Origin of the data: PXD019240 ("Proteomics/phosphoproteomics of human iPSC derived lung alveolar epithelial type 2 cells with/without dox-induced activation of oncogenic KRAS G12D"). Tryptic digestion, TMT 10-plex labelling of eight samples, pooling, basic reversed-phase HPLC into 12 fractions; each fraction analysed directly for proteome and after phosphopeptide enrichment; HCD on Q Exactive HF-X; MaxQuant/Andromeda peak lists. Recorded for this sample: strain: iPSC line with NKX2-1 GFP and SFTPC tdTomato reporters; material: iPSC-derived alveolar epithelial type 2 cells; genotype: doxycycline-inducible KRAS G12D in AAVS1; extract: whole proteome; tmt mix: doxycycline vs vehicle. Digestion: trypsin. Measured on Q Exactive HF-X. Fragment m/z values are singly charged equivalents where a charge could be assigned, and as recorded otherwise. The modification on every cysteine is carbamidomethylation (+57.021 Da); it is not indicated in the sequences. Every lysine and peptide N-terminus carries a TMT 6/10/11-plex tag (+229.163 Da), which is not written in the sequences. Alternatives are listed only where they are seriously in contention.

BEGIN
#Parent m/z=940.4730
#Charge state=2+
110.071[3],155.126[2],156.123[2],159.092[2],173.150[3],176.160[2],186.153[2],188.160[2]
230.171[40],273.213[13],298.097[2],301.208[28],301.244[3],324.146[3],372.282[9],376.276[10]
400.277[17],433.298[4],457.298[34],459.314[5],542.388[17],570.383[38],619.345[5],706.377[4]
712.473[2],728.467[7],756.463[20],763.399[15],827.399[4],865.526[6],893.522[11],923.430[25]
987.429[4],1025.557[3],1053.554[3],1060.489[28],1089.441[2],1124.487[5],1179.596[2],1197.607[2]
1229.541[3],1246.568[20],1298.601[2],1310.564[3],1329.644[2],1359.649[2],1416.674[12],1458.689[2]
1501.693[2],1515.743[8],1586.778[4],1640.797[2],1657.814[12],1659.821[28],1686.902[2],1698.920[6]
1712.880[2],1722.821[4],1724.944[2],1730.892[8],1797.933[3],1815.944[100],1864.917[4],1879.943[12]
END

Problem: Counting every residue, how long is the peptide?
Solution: It contains 12 residues.

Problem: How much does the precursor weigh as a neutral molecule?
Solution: 1878.931 Da = 2 × (m/z − 1.00728).

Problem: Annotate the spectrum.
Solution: 376.276: y1, 827.399: y5, 987.429: y6, 1124.487: y7, 1310.564: y8, 301.208: b1, 400.277: b2, 457.298: b3, 570.383: b4, 756.463: b5, 893.522: b6, 1053.554: b7, 1197.607: b9, 459.314: y2-CH4SO, 619.345: y3-CH4SO, 706.377: y4-CH4SO, 763.399: y5-CH4SO, 923.430: y6-CH4SO, 1060.489: y7-CH4SO, 1246.568: y8-CH4SO, 1359.649: y9-CH4SO, 1416.674: y10-CH4SO, 1515.743: y11-CH4SO, 1179.596: b9-H2O, 273.213: a1, 372.282: a2, 542.388: a4, 728.467: a5, 865.526: a6, 1025.557: a7, 1879.943: precursor, 110.071: imm H, 159.092: imm W, 230.171: tag ion

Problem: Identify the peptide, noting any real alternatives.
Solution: {"AVGIWHCGSCM[+15.9949]K": "99%"}